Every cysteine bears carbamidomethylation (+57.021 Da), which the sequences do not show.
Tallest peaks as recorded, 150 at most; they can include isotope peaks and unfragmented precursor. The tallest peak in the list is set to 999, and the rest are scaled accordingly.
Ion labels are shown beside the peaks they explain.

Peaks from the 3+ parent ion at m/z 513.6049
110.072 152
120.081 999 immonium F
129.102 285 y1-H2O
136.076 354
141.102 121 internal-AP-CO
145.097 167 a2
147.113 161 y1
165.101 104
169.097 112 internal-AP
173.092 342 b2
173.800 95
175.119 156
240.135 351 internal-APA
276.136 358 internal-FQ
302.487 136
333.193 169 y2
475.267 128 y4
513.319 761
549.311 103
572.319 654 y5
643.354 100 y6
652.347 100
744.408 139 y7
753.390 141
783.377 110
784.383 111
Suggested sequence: ATFQFTVTAPAAWK
Confidence: confident, 99%
Elemental formula: C74H107N17O19
Calculated mass: 1537.7929 Da
Error: -0.0 ppm
Explained intensity: 64%
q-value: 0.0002

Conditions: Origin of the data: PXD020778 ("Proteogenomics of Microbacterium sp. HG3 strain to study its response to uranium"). Biological source: Microbacterium sp. The sample: strain: HG3. Digested with trypsin. Instrument = Q Exactive HF.